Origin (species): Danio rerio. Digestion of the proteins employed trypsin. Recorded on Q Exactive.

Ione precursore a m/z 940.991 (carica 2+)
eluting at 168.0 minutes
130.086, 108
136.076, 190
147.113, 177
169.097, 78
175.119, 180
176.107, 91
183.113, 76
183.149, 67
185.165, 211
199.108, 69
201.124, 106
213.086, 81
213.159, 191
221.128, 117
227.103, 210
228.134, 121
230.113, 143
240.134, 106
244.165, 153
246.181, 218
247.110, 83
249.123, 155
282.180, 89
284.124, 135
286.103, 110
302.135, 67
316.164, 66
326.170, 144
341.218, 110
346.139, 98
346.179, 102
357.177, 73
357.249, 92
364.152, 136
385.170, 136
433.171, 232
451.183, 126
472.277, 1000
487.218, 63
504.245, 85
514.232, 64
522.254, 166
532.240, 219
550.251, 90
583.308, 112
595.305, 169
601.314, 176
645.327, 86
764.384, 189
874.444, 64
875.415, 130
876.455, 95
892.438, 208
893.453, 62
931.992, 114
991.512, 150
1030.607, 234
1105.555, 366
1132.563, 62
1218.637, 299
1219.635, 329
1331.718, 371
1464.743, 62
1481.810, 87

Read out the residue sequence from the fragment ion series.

A precursor at m/z 940.991 with charge 2+ means a neutral mass of 1879.967 Da.

For the y series, read from the C-terminus and start from water plus a proton (19.018):
y1 147.113: +128.095 = K
y2 246.181: +99.068 = V
y4 472.277: +226.096 = a gap that could be E + P
y5 601.314: +129.037 = E
y6 764.384: +163.070 = Y
y7 892.438: +128.054 = Q
y8 991.512: +99.074 = V
y9 1105.555: +114.043 = N
y10 1218.637: +113.082 = L/I
y11 1331.718: +113.081 = L/I
Last y ion to whole peptide (MH+): 549.26 = a gap of unknown composition

b ions, from the N-terminus, starting at a proton (1.007):
b2 249.123: +248.116 = a gap that could be F + T
b3 364.152: +115.029 = D
b4 451.183: +87.031 = S
b5 550.251: +99.068 = V

The steps fix <248.116>DSVLLNVQYE<226.096>VK, where a mass stands for residues that they leave open. Each L may be isoleucine.

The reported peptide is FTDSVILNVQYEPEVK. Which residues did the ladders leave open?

Gap 248.116 -> FT (248.116)
Gap 226.096 -> PE (226.095)
The whole peptide comes to 1879.957 Da, against 1879.967 measured.

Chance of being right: 0.99
Explained peaks:
ion	m/z
y1-NH3	130.086
Imm-Y	136.076
y1	147.113
internal VI-CO	185.165
internal EP-CO	199.108
internal VI	213.159
a2	221.128
internal EP	227.103
internal LN	228.134
y2	246.181
b2	249.123
internal DSV-H2O	284.124
internal DSV	302.135
internal PEV	326.170
internal ILN	341.218
b3-H2O	346.139
b3	364.152
b4-H2O	433.171
b4	451.183
y4	472.277
a5	522.254
b5-H2O	532.240
b5	550.251
y5-H2O	583.308
y5	601.314
b6-H2O	645.327
y6	764.384
y7-NH3	875.415
y7	892.438
y8	991.512
y9	1105.555
y10	1218.637
y10 M+1	1219.635
y11	1331.718